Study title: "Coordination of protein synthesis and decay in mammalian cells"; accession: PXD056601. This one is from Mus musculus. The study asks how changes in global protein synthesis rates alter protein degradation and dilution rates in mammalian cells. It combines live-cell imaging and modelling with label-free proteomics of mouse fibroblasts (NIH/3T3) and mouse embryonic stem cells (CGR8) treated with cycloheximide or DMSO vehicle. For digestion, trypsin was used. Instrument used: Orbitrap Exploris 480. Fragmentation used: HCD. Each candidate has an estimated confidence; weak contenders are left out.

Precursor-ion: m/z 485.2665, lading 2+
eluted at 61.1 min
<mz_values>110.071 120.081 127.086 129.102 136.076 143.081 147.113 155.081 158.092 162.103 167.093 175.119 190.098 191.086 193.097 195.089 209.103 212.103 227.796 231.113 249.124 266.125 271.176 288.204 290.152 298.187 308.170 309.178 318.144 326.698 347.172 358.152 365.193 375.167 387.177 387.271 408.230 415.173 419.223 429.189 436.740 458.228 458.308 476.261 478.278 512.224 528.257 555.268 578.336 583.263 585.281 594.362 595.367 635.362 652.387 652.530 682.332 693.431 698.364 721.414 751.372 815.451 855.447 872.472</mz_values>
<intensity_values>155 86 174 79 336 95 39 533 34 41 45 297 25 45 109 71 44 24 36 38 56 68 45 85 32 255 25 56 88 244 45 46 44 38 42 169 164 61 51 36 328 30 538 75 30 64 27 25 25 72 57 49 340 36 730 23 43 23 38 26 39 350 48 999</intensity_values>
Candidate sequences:
1. PGYGHAVLR - 99%
Modified residues: none; Theoretical neutral mass: 968.5192 Da; Matched intensity: 85%; Bond coverage: 8 of 8; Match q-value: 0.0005; Measured neutral mass: 968.518 Da; Peptide ends: one end was not made by the enzyme
Assignments:
110.071 → imm(H)
127.086 → a(2)
136.076 → imm(Y)
155.081 → b(2)
158.092 → y(1)-NH3
167.093 → int(GH-CO)
175.119 → y(1)
195.089 → int(GH)
209.103 → int(HA)
266.125 → int(GHA)
271.176 → y(2)-NH3
288.204 → y(2)
290.152 → a(3)
298.187 → y(5)²⁺
308.170 → int(HAV)
318.144 → b(3)
326.698 → y(6)²⁺
347.172 → a(4)
358.152 → int(YGH)
365.193 → int(GHAV)
375.167 → b(4)
387.271 → y(3)
408.230 → y(7)²⁺
415.173 → int(GYGH)
429.189 → int(YGHA)
436.740 → y(8)²⁺
458.308 → y(4)
476.261 → parent-H2O²⁺
512.224 → b(5)
555.268 → a(6)
578.336 → y(5)-NH3
583.263 → b(6)
595.367 → y(5)
635.362 → y(6)-NH3
652.387 → y(6)
682.332 → b(7)
815.451 → y(7)
855.447 → y(8)-NH3
872.472 → y(8)